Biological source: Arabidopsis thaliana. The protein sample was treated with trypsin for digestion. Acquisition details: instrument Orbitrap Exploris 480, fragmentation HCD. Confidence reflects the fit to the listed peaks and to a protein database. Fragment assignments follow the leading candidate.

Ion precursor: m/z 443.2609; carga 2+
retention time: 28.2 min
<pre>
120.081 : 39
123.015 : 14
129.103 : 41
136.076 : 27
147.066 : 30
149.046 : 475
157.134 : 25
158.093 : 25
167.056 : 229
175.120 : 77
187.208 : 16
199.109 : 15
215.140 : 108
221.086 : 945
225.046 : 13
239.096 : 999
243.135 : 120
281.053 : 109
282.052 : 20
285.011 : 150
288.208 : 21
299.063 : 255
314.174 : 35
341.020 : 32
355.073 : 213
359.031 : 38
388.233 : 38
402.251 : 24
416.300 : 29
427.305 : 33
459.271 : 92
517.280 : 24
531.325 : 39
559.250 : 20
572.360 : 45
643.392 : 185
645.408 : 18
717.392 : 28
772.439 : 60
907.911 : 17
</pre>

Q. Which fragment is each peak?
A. 643.392 (y(7)), 243.135 (b(2)), 215.140 (a(2)), 459.271 (y(5)), 175.120 (y(1)), 772.439 (y(8)), 572.360 (y(6)), 388.233 (y(4)), 314.174 (b(3)), 158.093 (y(1)-NH3)

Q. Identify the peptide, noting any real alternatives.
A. IEALAAAAR 99%